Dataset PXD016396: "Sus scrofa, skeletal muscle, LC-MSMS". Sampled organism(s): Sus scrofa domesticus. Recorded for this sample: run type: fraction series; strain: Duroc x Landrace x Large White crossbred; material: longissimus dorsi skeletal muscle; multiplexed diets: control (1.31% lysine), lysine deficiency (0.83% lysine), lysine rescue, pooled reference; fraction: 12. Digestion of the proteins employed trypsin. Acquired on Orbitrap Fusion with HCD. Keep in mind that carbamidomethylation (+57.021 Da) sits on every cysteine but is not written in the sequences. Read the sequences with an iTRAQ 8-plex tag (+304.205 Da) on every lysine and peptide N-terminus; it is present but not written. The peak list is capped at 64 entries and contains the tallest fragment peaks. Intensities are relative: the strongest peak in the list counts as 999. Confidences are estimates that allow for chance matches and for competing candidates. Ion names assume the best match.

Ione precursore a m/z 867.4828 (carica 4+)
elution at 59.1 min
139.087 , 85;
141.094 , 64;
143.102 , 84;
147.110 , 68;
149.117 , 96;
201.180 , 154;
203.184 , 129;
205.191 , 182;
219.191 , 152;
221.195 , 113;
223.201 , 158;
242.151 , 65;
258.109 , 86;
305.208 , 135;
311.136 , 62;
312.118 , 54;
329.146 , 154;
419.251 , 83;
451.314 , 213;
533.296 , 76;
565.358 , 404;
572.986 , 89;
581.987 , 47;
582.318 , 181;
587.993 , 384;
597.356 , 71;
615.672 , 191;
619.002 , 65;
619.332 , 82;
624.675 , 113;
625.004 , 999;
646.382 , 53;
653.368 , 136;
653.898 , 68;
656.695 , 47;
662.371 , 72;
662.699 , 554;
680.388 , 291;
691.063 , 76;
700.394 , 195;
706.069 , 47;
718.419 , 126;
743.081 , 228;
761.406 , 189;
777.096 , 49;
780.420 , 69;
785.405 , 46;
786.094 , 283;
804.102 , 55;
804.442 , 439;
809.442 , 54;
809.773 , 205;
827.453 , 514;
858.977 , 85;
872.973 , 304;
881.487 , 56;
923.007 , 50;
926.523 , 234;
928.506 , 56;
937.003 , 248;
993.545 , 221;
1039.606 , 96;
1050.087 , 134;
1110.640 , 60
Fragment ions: 451.31 = y1 +K; 565.36 = y2 +N; 680.39 = y3 +D; 827.45 = y4 +F; 926.52 = y5 +V; 1039.61 = y6 +L; 1110.64 = y7 +A; 419.25 = b1 +N; 533.30 = b2 +N; 646.38 = b3 +I; 761.41 = b4 +D; 597.36 = b5²⁺ +K; 653.90 = b6²⁺ +L; 718.42 = b7²⁺ +E; 804.44 = b9²⁺ +GD; 872.97 = b10²⁺ +H; 582.32 = b10³⁺; 937.00 = b11²⁺ +Q; 625.00 = b11³⁺; 993.55 = b12²⁺ +L; 662.70 = b12³⁺; 1050.09 = b13²⁺ +I; 700.39 = b13³⁺; 743.08 = b14³⁺ +Q; 786.09 = b15³⁺ +E; 809.77 = b16³⁺ +A; 662.37 = y3-H2O; 809.44 = y4-H2O; 242.15 = internal QL; 258.11 = internal QE; 311.14 = internal QEA-H2O; 329.15 = internal QEA
Best hit: NNIDKLEGDHQLIQEALVFDNK as its M+1 isotope
Conf.: high
Mods: only the fixed ones
Calculated mass: 3464.9032 Da
Bond coverage: 20 of 21
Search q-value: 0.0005
Observed mass: 3465.902 Da (M+1 peak)